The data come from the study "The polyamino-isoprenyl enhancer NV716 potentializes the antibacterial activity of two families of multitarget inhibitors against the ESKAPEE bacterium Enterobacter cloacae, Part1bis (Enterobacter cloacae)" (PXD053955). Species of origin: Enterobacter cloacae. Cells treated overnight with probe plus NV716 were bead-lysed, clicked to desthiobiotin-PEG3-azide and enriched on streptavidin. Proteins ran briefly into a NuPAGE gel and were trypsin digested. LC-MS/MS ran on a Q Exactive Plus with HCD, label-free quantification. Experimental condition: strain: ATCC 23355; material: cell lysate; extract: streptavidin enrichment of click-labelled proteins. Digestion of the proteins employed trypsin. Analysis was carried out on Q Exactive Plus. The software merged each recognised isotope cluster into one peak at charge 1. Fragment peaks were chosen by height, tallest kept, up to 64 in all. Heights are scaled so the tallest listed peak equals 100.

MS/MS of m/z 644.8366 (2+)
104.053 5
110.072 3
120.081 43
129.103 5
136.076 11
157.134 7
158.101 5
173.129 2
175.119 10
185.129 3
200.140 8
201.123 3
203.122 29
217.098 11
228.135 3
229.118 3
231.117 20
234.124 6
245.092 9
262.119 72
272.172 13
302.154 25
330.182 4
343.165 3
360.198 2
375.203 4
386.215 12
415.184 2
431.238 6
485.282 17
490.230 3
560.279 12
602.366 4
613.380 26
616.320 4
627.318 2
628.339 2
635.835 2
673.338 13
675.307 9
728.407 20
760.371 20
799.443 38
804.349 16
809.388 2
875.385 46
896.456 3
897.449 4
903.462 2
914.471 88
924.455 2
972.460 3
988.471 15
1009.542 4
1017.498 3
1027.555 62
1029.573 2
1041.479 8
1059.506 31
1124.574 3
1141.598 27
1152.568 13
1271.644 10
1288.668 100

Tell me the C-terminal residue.
It is arginine (R).

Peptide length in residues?
Residue count: 11.

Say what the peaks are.
y(1): 175.119
y(2): 272.172
y(3): 386.215
y(4): 485.282
y(5): 613.380
y(6): 728.407
y(7): 799.443
y(8): 914.471
y(9): 1027.555
y(10): 1141.598
b(2): 262.119
b(3): 375.203
b(4): 490.230
b(8): 903.462
b(9): 1017.498
y(8)-18: 896.456
y(8)-17: 897.449
y(9)-18: 1009.542
y(10)-17: 1124.574
b(2)-17: 245.092
a(2): 234.124
p-18^2: 635.835
p: 1288.668
int NI-28: 200.140
int ID-28: 201.123
int NI: 228.135
int ID: 229.118
int NID: 343.165
int IDAD: 415.184
immonium F: 120.081

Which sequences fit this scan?
FNIDADKVNPR
Posterior probability: 0.99
Competing matches: nothing close

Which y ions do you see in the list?
y1, y2, y3, y4, y5, y6, y7, y8, y9 and y10.